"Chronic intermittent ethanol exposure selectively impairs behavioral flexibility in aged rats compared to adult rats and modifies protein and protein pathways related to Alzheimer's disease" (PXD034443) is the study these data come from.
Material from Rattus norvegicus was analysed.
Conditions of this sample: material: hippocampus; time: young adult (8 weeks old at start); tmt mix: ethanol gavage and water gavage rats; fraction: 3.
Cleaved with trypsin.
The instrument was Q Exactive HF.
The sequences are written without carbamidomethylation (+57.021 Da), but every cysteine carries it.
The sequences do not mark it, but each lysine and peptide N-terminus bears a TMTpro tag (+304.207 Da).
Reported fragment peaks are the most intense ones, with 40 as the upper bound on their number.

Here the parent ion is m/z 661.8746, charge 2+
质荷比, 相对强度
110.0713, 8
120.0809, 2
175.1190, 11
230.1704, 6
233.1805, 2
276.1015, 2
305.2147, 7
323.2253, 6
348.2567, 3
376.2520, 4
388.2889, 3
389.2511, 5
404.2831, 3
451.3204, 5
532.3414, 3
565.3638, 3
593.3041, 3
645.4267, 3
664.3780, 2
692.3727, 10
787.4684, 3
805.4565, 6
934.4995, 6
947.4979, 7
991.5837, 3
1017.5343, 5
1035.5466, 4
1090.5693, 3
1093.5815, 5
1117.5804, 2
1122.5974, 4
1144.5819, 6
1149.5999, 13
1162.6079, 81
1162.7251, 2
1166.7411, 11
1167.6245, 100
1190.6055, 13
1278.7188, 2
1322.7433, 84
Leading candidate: ACGVLETIR
Confidence in the match: highly likely, 90%
Lower-ranked matches: none found
Monoisotopic mass: 1321.7349 Da | Intensity explained: 35% | Neutral mass: 1321.735 Da | Order not fixed by the main ion series: none
Annotation:
precursor	1322.74
y(1)	175.12
b(4)	692.37
cleaved tag	305.21
y(8)	947.50
b(5)	805.46
b(6)	934.50
y(3)	389.25
b(7)-18	1017.53
b(7)	1035.55
b(1)	376.25
b(3)	593.30
y(7)	787.47
a(1)	348.26
a(4)	664.38